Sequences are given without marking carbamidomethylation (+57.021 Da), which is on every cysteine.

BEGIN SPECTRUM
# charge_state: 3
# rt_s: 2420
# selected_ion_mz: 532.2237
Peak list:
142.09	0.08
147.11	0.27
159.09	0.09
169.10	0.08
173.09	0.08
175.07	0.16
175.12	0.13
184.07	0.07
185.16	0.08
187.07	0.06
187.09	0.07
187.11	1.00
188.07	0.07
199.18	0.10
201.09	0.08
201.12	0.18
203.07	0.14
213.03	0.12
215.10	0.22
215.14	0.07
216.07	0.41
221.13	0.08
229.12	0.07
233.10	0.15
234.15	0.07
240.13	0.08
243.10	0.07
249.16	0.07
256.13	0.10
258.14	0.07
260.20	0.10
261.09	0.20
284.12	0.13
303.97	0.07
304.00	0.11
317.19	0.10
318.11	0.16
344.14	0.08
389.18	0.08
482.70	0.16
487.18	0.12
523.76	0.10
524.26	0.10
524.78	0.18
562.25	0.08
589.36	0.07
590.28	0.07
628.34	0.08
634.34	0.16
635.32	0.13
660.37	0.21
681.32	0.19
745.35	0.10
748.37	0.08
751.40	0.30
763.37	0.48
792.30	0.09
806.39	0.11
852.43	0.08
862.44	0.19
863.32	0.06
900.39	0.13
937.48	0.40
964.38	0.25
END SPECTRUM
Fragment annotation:
147.11,y1 +K
562.25,y4 +HM[Oxidation]M
792.30,y6 +DD
964.38,y8 +TA
482.70,y8(2+)
215.10,b2 +DV
900.39,y8-64
187.11,a2
240.13,int GVT-18
258.14,int GVT
318.11,int MEG
What it could be:
1. DVMEGVTADDHM[Oxidation]MK - tentative
2. DVMEGVTADDHMM[Oxidation]K - tentative
Neutral mass: 1593.649 Da

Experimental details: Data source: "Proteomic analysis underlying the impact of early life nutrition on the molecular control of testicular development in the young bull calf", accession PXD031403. This one is from Bos taurus. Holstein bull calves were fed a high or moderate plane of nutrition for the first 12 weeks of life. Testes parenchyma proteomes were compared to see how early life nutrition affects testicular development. Recorded for this sample: material: testes parenchyma. Protein cleavage by trypsin. Instrument used: Q Exactive. Fragmentation used: HCD.